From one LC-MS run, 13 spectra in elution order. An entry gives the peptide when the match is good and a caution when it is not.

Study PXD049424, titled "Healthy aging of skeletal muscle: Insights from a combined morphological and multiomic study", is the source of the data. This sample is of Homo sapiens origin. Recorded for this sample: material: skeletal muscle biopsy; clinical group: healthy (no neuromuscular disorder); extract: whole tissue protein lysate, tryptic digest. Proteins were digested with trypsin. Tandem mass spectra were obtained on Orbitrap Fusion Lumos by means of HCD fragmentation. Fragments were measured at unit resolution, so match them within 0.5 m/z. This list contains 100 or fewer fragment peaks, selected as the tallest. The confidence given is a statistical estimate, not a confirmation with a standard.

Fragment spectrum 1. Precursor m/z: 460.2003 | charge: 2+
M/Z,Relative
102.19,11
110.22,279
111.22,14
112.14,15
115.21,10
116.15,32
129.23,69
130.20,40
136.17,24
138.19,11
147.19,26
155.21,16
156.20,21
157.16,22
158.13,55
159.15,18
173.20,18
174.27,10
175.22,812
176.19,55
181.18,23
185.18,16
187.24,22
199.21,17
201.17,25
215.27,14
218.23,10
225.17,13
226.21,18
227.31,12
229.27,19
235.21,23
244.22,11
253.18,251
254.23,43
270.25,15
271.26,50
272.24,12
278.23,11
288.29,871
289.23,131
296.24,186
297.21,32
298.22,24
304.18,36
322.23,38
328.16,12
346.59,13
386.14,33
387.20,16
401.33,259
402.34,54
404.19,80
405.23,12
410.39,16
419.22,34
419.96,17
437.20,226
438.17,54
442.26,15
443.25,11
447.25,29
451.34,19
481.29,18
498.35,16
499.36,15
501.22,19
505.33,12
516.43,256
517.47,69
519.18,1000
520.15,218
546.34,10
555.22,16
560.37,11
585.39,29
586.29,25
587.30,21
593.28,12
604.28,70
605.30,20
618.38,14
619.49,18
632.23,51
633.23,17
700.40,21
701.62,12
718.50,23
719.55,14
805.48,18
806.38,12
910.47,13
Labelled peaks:
175.22: y1
288.29: y2
401.33: y3
516.43: y4
253.18: b2
404.19: b3
519.18: b4
632.23: b5
157.16: y1-H2O
158.13: y1-NH3
271.26: y2-NH3
235.21: b2-H2O
386.14: b3-H2O
604.28: a5
402.34: y3 iso1
405.23: b3 iso1
517.47: y4 iso1
520.15: b4 iso1
633.23: b5 iso1
Match: HDC[+47.9847]DLLR
Assignment confidence: high
Formula: C35H58N12O15S; Backbone bonds with an ion: 5 of 6; Observed mass: 918.386 Da; Residues the ladder does not order: H1-D2

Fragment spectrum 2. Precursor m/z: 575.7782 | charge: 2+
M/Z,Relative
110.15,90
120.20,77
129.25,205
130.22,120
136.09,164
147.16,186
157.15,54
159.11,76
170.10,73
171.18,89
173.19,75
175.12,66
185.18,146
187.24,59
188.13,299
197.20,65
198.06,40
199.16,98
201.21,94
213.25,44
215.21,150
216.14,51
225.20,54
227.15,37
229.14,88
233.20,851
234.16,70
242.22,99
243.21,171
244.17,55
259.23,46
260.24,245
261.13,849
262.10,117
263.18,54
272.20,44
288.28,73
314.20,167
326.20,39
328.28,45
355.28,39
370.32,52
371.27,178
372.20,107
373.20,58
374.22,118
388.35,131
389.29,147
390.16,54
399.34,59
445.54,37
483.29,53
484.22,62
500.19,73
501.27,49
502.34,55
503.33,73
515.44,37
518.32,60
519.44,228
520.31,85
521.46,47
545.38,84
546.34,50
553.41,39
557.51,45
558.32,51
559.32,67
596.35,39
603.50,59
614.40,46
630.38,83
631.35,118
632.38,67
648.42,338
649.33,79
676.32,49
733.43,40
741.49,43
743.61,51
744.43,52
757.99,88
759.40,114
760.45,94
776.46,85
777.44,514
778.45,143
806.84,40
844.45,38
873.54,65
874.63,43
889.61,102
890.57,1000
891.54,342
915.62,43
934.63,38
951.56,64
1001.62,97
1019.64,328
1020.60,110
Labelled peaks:
147.16: y1
260.24: y2
388.35: y3
519.44: y4
648.42: y5
777.44: y6
389.29: y6^2+
890.57: y7
1019.64: y8
261.13: b2
374.22: b3
503.33: b4
632.38: b5
129.25: y1-H2O
242.22: y2-H2O
370.32: y3-H2O
371.27: y3-NH3
502.34: y4-NH3
630.38: y5-H2O
631.35: y5-NH3
759.40: y6-H2O
614.40: b5-H2O
233.20: a2
243.21: b2-H2O or y2-NH3
520.31: y4 iso1
649.33: y5 iso1
778.45: y6 iso1
891.54: y7 iso1
1020.60: y8 iso1
Match: MELQ[+0.9840]EMQLK
Assignment confidence: low
Not ruled out: MEIQ[+0.9840]EMQLK - low
Observed mass: 1149.542 Da

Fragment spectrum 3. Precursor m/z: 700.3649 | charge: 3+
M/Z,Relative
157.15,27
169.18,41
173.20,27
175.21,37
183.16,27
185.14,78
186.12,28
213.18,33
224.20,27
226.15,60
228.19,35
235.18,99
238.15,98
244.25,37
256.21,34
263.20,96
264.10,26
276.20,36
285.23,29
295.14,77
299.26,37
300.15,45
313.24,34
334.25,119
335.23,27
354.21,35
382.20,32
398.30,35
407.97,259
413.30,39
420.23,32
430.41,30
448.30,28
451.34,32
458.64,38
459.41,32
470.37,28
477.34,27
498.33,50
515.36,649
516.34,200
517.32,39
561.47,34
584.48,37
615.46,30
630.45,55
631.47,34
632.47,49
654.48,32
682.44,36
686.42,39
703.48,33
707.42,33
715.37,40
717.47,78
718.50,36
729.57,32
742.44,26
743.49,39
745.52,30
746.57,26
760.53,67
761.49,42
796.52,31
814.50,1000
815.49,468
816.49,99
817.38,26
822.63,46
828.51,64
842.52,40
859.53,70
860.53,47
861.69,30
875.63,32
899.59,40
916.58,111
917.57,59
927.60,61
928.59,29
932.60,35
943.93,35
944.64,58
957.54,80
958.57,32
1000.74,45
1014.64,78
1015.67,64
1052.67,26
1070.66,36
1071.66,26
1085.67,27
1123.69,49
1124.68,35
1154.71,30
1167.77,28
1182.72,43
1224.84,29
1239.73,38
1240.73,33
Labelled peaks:
175.21: y1
515.36: y5
630.45: y6
717.47: y7
814.50: y8
407.97: y8^2+
927.60: y9
1014.64: y10
1085.67: y11
1182.72: y12
1239.73: y13
263.20: b2
334.25: b3
561.47: b5
632.47: b6
703.48: b7
760.53: b8
859.53: b9
916.58: b10
157.15: y1-H2O
228.19: y2-H2O
796.52: y8-H2O
686.42: b7-NH3
742.44: b8-H2O
743.49: b8-NH3
842.52: b9-NH3
899.59: b10-NH3
235.18: a2
516.34: y5 iso1
718.50: y7 iso1
761.49: b8 iso1
815.49: y8 iso1
860.53: b9 iso1
917.57: b10 iso1
928.59: y9 iso1
1015.67: y10 iso1
1240.73: y13 iso1
Match: VYAINAAGVGPASLPSDPATAR with an M+1 precursor
Assignment confidence: low
Observed mass: 2098.073 Da (M+1 peak)

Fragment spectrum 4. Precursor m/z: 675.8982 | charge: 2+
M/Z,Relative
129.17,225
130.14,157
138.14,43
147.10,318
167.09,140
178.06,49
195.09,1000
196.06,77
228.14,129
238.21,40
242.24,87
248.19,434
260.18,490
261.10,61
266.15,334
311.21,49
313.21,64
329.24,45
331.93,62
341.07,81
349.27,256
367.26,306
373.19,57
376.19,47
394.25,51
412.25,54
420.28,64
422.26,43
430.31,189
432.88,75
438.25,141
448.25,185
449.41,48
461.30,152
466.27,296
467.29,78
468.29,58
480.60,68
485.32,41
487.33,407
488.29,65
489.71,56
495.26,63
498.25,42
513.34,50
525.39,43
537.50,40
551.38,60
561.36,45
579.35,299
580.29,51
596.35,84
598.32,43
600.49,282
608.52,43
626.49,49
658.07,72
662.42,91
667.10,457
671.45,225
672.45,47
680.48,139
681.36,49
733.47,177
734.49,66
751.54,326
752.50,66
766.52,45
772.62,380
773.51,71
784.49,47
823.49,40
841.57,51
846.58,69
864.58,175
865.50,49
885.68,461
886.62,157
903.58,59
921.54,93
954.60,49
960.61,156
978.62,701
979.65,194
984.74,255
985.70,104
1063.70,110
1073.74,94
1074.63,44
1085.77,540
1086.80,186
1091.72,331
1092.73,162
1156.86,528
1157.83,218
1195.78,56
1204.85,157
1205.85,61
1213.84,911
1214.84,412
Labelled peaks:
147.10: y1
260.18: y2
373.19: y3
487.33: y4
600.49: y5
671.45: y6
1156.86: y10
1213.84: y11
195.09: b2
680.48: b6
751.54: b7
864.58: b8
978.62: b9
1091.72: b10
1204.85: b11
129.17: y1-H2O
242.24: y2-H2O
1195.78: y11-H2O
662.42: b6-H2O
733.47: b7-H2O
846.58: b8-H2O
960.61: b9-H2O
1073.74: b10-H2O
167.09: a2
1063.70: a10
667.10: precursor-H2O^2+
488.29: y4 iso1
672.45: y6 iso1
681.36: b6 iso1
752.50: b7 iso1
865.50: b8 iso1
979.65: b9 iso1
1092.73: b10 iso1
1157.83: y10 iso1
1205.85: b11 iso1
1214.84: y11 iso1
Match: HGKLQ[+0.9840]DAINILK
Assignment confidence: high
Formula: C60H103N17O18; Backbone bonds with an ion: 8 of 11; Observed mass: 1349.782 Da; Residues the ladder does not order: K3-D6

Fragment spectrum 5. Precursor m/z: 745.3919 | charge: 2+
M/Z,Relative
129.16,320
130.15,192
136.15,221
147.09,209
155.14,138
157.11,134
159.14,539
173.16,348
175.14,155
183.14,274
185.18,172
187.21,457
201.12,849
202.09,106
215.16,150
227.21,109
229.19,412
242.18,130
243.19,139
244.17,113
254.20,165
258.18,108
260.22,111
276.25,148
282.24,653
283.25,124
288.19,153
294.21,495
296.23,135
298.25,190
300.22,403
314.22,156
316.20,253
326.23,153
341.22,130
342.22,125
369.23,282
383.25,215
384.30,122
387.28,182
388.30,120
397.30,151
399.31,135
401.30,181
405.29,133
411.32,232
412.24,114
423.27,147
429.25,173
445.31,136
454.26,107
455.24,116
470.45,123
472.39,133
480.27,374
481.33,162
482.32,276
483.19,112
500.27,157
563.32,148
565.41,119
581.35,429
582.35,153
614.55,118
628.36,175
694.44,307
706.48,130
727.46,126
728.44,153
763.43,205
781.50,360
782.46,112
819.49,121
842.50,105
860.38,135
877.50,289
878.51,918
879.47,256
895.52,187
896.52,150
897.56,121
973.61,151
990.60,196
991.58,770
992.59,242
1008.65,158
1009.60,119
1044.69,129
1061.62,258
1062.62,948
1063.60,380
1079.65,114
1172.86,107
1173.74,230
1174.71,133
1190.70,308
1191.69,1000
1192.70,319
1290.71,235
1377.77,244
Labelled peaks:
147.09: y1
294.21: y2
423.27: y3
480.27: y4
581.35: y5
694.44: y6
763.43: y7
877.50: y8
990.60: y9
1061.62: y10
1190.70: y11
201.12: b2
300.22: b3
429.25: b4
500.27: b5
727.46: b7
129.16: y1-H2O
276.25: y2-H2O
405.29: y3-H2O
563.32: y5-H2O
183.14: b2-H2O
282.24: b3-H2O
411.32: b4-H2O
482.32: b5-H2O
173.16: a2
401.30: a4
472.39: a5
481.33: y4 iso1
483.19: b5-H2O iso1
582.35: y5 iso1
Match: LSVEALNS[-18.0106]LTGEFK
Assignment confidence: moderate
Observed mass: 1488.769 Da

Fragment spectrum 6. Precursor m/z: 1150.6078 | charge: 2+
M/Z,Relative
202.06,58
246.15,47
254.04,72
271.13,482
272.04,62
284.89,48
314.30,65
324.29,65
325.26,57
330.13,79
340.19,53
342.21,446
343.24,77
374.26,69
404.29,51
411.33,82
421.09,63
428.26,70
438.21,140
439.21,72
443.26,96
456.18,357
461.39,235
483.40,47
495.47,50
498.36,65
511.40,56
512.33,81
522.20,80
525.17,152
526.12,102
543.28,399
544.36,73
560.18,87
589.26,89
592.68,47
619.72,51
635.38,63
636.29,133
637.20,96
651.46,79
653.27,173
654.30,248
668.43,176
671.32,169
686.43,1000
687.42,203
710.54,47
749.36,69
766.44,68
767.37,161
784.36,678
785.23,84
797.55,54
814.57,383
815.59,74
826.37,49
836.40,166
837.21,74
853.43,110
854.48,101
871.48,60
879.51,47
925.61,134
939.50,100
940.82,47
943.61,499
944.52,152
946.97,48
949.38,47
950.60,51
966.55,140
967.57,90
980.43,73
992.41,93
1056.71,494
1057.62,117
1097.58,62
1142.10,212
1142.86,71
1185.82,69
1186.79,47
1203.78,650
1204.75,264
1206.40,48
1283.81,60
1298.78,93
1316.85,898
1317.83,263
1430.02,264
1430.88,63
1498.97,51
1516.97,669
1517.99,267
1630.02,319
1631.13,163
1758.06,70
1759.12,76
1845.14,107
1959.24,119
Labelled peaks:
246.15: y2
404.29: y4
461.39: y5
589.26: y6
686.43: y7
814.57: y8
943.61: y9
1056.71: y10
1203.78: y11
1316.85: y12
1430.02: y13
1516.97: y14
1630.02: y15
1758.06: y16
879.51: y16^2+
1845.14: y17
1959.24: y18
271.13: b2
342.21: b3
456.18: b4
543.28: b5
671.32: b6
784.36: b7
871.48: b8
1097.58: b10
443.26: y5-H2O
668.43: y7-H2O
797.55: y8-NH3
925.61: y9-H2O
1185.82: y11-H2O
1298.78: y12-H2O
1498.97: y14-H2O
254.04: b2-NH3
324.29: b3-H2O
438.21: b4-H2O
525.17: b5-H2O
653.27: b6-H2O
654.30: b6-NH3
766.44: b7-H2O
767.37: b7-NH3
853.43: b8-H2O
966.55: b9-H2O
314.30: a3
428.26: a4
544.36: b5 iso1
687.42: y7 iso1
785.23: b7 iso1
944.52: y9 iso1
1057.62: y10 iso1
1204.75: y11 iso1
1317.83: y12 iso1
1430.88: y13 iso1
1517.99: y14 iso1
1631.13: y15 iso1
1759.12: y16 iso1
Match: [+27.9949]-QNANSQLSILFIEKPQGGTVK
Assignment confidence: high
Formula: C101H166N28O33; Backbone bonds with an ion: 17 of 20; Observed mass: 2299.201 Da; Residues the ladder does not order: Q1-N2, G18-T19, V20-K21

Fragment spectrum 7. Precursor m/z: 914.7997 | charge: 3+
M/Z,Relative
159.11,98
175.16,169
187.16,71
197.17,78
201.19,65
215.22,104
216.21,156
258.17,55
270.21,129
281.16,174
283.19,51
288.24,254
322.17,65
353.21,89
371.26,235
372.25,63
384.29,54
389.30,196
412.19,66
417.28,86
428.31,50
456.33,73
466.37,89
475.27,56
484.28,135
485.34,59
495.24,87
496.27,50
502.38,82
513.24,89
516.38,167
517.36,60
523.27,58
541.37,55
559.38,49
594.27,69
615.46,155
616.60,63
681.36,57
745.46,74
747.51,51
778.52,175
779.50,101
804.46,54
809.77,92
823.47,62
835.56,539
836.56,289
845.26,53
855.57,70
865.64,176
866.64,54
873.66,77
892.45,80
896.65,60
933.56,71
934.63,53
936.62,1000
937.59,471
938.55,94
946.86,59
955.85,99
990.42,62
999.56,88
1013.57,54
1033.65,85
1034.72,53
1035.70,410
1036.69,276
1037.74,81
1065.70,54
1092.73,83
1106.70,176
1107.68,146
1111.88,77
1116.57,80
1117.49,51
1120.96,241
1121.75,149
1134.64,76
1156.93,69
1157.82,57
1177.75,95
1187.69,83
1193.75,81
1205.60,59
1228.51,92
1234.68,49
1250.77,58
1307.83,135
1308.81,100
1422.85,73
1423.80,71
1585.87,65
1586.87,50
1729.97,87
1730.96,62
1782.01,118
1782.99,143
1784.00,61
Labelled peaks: nothing assigned
Match: none found
Observed mass: 2741.377 Da

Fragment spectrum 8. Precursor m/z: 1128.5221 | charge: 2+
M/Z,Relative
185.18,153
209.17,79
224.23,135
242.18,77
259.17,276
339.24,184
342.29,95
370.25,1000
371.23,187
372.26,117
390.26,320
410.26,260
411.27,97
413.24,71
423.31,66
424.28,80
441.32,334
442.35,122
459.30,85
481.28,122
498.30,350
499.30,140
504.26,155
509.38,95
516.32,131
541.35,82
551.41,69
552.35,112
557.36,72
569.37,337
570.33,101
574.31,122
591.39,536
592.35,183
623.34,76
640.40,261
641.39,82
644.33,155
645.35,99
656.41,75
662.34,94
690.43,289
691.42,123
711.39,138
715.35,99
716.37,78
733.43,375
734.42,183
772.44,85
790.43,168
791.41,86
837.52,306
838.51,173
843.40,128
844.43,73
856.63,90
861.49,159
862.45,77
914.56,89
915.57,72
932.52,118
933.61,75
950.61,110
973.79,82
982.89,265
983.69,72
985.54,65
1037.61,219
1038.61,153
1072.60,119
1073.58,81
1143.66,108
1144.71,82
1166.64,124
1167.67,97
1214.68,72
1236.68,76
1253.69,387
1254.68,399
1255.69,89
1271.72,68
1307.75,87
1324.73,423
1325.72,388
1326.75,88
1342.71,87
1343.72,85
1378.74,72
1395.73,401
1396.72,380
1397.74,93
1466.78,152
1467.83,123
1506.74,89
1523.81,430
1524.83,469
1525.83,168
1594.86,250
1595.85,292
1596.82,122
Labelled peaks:
504.26: y4
591.39: y5
690.43: y6
837.52: y7
950.61: y8
1037.61: y9
1166.64: y10
1253.69: y11
1324.73: y12
1395.73: y13
1466.78: y14
1523.81: y15
1594.86: y16
662.34: b6
733.43: b7
790.43: b8
861.49: b9
932.52: b10
574.31: y5-NH3
1236.68: y11-NH3
1378.74: y13-NH3
1506.74: y15-NH3
459.30: b4-H2O
516.32: b5-H2O
644.33: b6-H2O
715.35: b7-H2O
772.44: b8-H2O
843.40: b9-H2O
914.56: b10-H2O
985.54: b11-H2O
1072.60: b12-H2O
390.26: y3 or b3
592.35: y5 iso1
691.42: y6 iso1
734.42: b7 iso1
791.41: b8 iso1
838.51: y7 iso1
862.45: b9 iso1
1038.61: y9 iso1
1167.67: y10 iso1
1325.72: y12 iso1
1396.72: y13 iso1
1467.83: y14 iso1
1524.83: y15 iso1
1595.85: y16 iso1
Match: YT[+27.9949]PSGQAGAAASESLFVSNHAY
Assignment confidence: very low
Not ruled out: YTPS[+27.9949]GQAGAAASESLFVSNHAY - very low; [+27.9949]-YTPSGQAGAAASESLFVSNHAY - very low
Observed mass: 2255.030 Da

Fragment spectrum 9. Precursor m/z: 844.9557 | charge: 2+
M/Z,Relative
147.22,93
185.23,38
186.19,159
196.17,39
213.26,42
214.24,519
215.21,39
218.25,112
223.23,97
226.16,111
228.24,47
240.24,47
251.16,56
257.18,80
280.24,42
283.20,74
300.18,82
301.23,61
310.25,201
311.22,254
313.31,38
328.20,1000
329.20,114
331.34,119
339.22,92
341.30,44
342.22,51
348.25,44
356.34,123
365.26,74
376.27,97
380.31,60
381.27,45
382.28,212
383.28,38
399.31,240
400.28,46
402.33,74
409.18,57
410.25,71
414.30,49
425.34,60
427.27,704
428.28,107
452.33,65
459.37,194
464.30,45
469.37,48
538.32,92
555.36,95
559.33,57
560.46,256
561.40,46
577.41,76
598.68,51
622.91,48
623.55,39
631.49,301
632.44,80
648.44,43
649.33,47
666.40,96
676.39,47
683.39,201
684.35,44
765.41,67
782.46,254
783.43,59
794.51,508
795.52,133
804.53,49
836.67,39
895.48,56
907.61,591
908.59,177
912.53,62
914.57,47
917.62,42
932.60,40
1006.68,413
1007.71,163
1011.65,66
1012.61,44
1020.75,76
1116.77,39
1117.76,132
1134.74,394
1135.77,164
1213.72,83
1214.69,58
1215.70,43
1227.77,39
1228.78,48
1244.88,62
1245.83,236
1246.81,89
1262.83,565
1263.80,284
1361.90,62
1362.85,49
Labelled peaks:
147.22: y1
218.25: y2
331.34: y3
402.33: y4
459.37: y5
560.46: y6
631.49: y7
794.51: y8
907.61: y9
1006.68: y10
1134.74: y11
1262.83: y12
1361.90: y13
214.24: b2
328.20: b3
427.27: b4
555.36: b5
683.39: b6
782.46: b7
895.48: b8
313.31: y3-H2O
1116.77: y11-H2O
1117.76: y11-NH3
1245.83: y12-NH3
196.17: b2-H2O
310.25: b3-H2O
311.22: b3-NH3
409.18: b4-H2O
410.25: b4-NH3
538.32: b5-NH3
666.40: b6-NH3
765.41: b7-NH3
1213.72: b11-NH3
186.19: a2
300.18: a3
399.31: a4
428.28: b4 iso1
561.40: y6 iso1
632.44: y7 iso1
684.35: b6 iso1
783.43: b7 iso1
795.52: y8 iso1
908.59: y9 iso1
1007.71: y10 iso1
1135.77: y11 iso1
1214.69: b11-NH3 iso1
1246.81: y12-NH3 iso1
1263.80: y12 iso1
1362.85: y13 iso1
Match: [+27.9949]-GQNVQQVIYATGALAK
Assignment confidence: low
Observed mass: 1687.897 Da

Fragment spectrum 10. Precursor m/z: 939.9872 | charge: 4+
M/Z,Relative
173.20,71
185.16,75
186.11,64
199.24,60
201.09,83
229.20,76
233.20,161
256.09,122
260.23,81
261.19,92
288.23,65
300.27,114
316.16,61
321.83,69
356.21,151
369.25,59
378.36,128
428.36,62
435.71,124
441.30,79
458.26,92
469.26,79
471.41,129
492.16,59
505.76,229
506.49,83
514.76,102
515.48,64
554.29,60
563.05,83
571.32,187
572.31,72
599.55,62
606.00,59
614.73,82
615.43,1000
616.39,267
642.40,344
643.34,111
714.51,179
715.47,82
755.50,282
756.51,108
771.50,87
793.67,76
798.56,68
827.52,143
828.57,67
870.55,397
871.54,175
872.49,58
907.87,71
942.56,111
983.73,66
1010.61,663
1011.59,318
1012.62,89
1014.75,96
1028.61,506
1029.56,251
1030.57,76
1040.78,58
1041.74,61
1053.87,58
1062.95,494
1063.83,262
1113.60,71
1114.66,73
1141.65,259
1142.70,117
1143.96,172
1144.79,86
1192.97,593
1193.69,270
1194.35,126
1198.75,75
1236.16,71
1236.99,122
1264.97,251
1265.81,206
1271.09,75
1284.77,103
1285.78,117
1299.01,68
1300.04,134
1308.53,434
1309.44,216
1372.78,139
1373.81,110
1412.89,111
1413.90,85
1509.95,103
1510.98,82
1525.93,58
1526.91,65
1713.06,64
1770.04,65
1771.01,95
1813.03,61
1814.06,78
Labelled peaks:
260.23: y2
615.43: y5
714.51: y6
827.52: y7
1041.74: y9
1285.78: y11
1526.91: y13
1713.06: y14
1814.06: y15
1014.75: y17^2+
1192.97: y20^2+
1308.53: y23^2+
1143.96: y31^3+
458.26: b4
571.32: b5
642.40: b6
321.83: b6^2+
755.50: b7
378.36: b7^2+
870.55: b8
435.71: b8^2+
471.41: b9^2+
1028.61: b10
514.76: b10^2+
1141.65: b11
1372.78: b14
1509.95: y13-NH3
441.30: b4-NH3
554.29: b5-NH3
1010.61: b10-H2O
1813.03: b18-H2O
1062.95: y29^3+ or y18^2+
1236.99: y21^2+ or b23^2+
572.31: b5 iso1
616.39: y5 iso1
643.34: b6 iso1
715.47: y6 iso1
756.51: b7 iso1
828.57: y7 iso1
871.54: b8 iso1
1011.59: b10-H2O iso1
1029.56: b10 iso1
1142.70: b11 iso1
1373.81: b14 iso1
1510.98: y13-NH3 iso1
Match: RGDEIALDASISGSPYPTITWIKDEN[+0.9840]VIVPEEIK
Assignment confidence: moderate
Not ruled out: RGDEIALDASISGSPYPTITWIKDENVIVPEEIK with an M+1 precursor - very low
Observed mass: 3755.920 Da

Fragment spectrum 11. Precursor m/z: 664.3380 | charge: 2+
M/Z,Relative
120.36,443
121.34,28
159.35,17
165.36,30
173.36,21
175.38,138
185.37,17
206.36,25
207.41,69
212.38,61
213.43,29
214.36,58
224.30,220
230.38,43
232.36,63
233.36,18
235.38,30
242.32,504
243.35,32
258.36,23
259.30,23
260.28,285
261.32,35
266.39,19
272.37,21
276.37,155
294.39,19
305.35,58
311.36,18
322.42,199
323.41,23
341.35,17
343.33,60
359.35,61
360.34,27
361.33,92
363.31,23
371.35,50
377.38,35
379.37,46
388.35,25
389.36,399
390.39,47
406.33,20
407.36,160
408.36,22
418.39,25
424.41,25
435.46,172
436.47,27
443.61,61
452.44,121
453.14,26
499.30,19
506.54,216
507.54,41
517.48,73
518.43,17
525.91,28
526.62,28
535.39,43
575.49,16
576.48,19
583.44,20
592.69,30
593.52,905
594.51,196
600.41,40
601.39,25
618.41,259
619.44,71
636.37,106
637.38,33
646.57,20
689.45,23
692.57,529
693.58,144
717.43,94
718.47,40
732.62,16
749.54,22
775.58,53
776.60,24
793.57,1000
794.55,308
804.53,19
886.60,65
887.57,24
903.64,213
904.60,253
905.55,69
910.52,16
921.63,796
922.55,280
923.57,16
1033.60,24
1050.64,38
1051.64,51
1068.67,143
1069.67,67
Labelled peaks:
175.38: y1
322.42: y2
435.46: y3
506.54: y4
593.52: y5
692.57: y6
793.57: y7
921.63: y8
1068.67: y9
173.36: b2
260.28: b3
407.36: b4
535.39: b5
636.37: b6
305.35: y2-NH3
418.39: y3-NH3
775.58: y7-H2O
903.64: y8-H2O
904.60: y8-NH3
452.44: y8-H2O^2+
242.32: b3-H2O
389.36: b4-H2O
517.48: b5-H2O
618.41: b6-H2O
717.43: b7-H2O
232.36: a3
379.37: a4
120.36: Imm-F
390.39: b4-H2O iso1
408.36: b4 iso1
436.47: y3 iso1
594.51: y5 iso1
637.38: b6 iso1
693.58: y6 iso1
794.55: y7 iso1
905.55: y8-NH3 iso1
922.55: y8 iso1
1069.67: y9 iso1
Match: [+27.9949]-GSSFQTVSALFR
Assignment confidence: moderate
Not ruled out: GSS[+27.9949]FQTVSALFR - very low
Observed mass: 1326.661 Da

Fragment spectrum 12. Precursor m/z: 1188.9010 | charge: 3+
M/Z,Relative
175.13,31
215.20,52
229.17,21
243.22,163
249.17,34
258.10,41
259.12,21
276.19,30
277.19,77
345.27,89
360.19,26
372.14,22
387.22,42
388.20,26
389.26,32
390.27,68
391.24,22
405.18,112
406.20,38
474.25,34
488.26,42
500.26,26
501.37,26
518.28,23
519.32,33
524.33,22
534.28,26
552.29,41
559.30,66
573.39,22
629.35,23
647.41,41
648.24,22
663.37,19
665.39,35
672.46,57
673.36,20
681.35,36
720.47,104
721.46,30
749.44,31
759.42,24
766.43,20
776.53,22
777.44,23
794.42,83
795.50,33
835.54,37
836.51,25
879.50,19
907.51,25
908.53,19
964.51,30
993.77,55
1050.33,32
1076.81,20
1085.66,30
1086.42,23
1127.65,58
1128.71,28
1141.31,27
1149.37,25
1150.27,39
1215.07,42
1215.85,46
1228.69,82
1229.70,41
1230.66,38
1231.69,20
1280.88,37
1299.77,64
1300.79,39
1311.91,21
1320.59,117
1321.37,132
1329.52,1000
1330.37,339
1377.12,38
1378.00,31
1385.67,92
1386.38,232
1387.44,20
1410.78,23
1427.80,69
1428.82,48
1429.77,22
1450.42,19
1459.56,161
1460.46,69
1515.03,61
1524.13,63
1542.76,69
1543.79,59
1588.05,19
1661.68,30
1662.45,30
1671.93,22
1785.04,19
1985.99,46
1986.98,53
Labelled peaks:
175.13: y1
345.27: y3
474.25: y4
573.39: y5
720.47: y6
835.54: y7
964.51: y8
1127.65: y9
1228.69: y10
1299.77: y11
1671.93: y14
1150.27: y20^2+
1215.85: y21^2+
1329.52: y23^2+
1386.38: y24^2+
1459.56: y25^2+
243.22: b2
390.27: b3
519.32: b4
647.41: b5
794.42: b6
907.51: b7
1410.78: y12-H2O
1320.59: y23-H2O^2+
1321.37: y23-NH3^2+
501.37: b4-H2O
629.35: b5-H2O
776.53: b6-H2O
777.44: b6-NH3
215.20: a2
391.24: b3 iso1
648.24: b5 iso1
721.46: y6 iso1
795.50: b6 iso1
1128.71: y9 iso1
1229.70: y10 iso1
1300.79: y11 iso1
Match: IEFEQFLPMMQAISNNKDQ[+0.9840]ATYEDFVEGLR
Assignment confidence: low
Not ruled out: IEFEQFLPMMQAISNNKDQATYEDFVEGLR with an M+1 precursor - very low; IEFEQFLPMMQAISN[+0.9840]NKDQATYEDFVEGLR - very low; IEFEQFLPMMQ[+0.9840]AISNNKDQATYEDFVEGLR - very low
Observed mass: 3563.681 Da

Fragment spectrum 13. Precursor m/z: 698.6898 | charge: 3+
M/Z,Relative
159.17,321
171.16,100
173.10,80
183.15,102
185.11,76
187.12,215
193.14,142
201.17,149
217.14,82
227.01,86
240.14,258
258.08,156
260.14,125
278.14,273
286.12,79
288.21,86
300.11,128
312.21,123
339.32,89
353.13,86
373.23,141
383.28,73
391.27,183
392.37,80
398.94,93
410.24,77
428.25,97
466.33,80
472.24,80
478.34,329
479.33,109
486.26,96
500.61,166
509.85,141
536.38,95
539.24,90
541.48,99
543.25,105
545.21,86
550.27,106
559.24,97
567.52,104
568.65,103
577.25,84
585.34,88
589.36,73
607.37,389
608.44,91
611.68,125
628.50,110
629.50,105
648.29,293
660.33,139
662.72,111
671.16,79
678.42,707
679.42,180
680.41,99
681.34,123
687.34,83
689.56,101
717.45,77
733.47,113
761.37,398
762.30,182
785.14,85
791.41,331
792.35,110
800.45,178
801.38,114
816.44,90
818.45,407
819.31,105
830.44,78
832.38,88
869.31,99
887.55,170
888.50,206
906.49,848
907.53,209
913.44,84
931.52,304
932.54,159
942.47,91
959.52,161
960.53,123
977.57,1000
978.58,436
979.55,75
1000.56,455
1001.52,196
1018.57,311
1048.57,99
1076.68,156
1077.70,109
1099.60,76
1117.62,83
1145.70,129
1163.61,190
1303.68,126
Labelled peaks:
278.14: y2
391.27: y3
478.34: y4
607.37: y5
678.42: y6
791.41: y7
906.49: y8
977.57: y9
1076.68: y10
1163.61: y11
577.25: b5
648.29: b6
761.37: b7
818.45: b8
931.52: b9
466.33: b9^2+
1018.57: b10
509.85: b10^2+
1117.62: b11
1303.68: b13
260.14: y2-H2O
589.36: y5-H2O
888.50: y8-H2O
959.52: y9-H2O
286.12: b3-H2O
1000.56: b10-H2O
1099.60: b11-H2O
193.14: a2
373.23: b4-H2O or y3-H2O
559.24: b5-H2O or b11^2+
159.17: Imm-W
479.33: y4 iso1
608.44: y5 iso1
679.42: y6 iso1
762.30: b7 iso1
792.35: y7 iso1
819.31: b8 iso1
907.53: y8 iso1
932.54: b9 iso1
978.58: y9 iso1
1001.52: b10-H2O iso1
1077.70: y10 iso1
Match: GYT[-18.0106]SWAIGLSVADLAESIMK
Assignment confidence: moderate
Not ruled out: GYTS[-18.0106]WAIGLSVADLAESIMK - very low
Observed mass: 2093.048 Da